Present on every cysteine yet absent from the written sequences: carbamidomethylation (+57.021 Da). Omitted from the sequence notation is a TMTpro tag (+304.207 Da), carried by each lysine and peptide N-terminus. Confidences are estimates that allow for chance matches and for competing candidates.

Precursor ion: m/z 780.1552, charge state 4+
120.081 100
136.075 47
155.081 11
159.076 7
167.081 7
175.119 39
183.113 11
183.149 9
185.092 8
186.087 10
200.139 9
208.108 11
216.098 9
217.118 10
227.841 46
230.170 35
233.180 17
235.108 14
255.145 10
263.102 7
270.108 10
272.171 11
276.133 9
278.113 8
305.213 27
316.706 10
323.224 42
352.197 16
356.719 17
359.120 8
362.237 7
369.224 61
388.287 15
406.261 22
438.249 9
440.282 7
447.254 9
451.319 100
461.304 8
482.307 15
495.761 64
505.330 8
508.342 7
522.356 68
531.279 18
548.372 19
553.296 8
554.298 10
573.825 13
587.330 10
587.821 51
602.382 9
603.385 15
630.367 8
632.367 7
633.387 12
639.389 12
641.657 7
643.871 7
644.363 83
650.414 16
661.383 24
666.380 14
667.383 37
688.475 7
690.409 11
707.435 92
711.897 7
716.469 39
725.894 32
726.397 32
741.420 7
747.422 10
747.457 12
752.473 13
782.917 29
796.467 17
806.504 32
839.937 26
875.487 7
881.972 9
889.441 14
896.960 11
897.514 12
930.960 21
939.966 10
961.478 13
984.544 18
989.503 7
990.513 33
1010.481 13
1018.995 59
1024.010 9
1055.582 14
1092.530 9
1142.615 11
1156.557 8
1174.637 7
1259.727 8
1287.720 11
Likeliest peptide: TSRPEN(deam)AIIYNNNEDFQVGQAK
Match probability: 0.99
Also possible: none found
Mods: deamidation on N6; Precursor error: -3.4 ppm; Matched intensity: 55%; Organism: Homo sapiens; Precursor neutral mass: 3116.592 Da; Order not shown by the fragments: S2-E5
Interpreted peaks:
mz,ion
451.32,y1+
522.36,y2+
650.41,y3+
707.44,y4+
806.50,y5+
406.26,b1+
875.49,b5+
438.25,b5++
990.51,b6+
495.76,b6++
531.28,b7++
1174.64,b8+
587.82,b8++
1287.72,b9+
644.36,b9++
725.89,b10++
782.92,b11++
839.94,b12++
896.96,b13++
961.48,b14++
1019.00,b15++
1092.53,b16++
1156.56,b17++
505.33,y2-NH3+
633.39,y3-NH3+
690.41,y4-NH3+
632.37,b3-NH3+
1010.48,b15-NH3++
1259.73,a9+
186.09,int. GQ
235.11,int. DF-CO
263.10,int. DF
276.13,int. FQ
278.11,int. YN
359.12,int. NED
120.08,imm(F)
136.08,imm(Y)
305.21,cleaved tag
726.40,b10++ iso1

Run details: The sample under study is from Homo sapiens. The sample: method: TMTpro 18-plex, Orbitrap HCD MS2. Digestion enzyme: trypsin. Method used for fragmentation: HCD.